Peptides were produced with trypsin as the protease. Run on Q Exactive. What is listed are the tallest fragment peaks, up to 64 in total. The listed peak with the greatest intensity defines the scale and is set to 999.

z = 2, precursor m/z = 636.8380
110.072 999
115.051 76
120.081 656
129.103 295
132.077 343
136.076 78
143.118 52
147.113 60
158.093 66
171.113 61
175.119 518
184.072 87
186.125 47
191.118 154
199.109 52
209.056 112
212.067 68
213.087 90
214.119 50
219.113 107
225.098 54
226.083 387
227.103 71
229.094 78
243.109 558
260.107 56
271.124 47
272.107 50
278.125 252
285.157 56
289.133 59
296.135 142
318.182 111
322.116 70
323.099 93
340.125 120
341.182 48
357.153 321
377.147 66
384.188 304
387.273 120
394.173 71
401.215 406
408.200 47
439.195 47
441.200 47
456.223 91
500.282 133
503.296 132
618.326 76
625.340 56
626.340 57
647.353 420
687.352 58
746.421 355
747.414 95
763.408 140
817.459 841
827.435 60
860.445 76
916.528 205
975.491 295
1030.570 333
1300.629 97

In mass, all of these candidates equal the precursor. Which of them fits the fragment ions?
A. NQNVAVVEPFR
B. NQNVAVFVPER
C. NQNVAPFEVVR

B

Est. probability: 0.99
Fragment assignments: 817.459 = y7 | 120.081 = F immonium | 243.109 = b2 | 175.119 = y1 | 647.353 = y5 | 401.215 = y3 | 226.083 = b2-NH3 | 746.421 = y6 | 1030.570 = y9 | 357.153 = b3 | 384.188 = y3-NH3 | 916.528 = y8 | 500.282 = y4 | 340.125 = b3-NH3 | 318.182 = internal AVF | 456.223 = b4 | 227.103 = internal PE | 158.093 = y1-NH3 | 171.113 = internal VA | 285.157 = internal NVA | 225.098 = b2-H2O | 199.109 = internal PE-CO | 143.118 = internal VA-CO | 214.119 = internal NV | 439.195 = b4-NH3 | 186.125 = internal NV-CO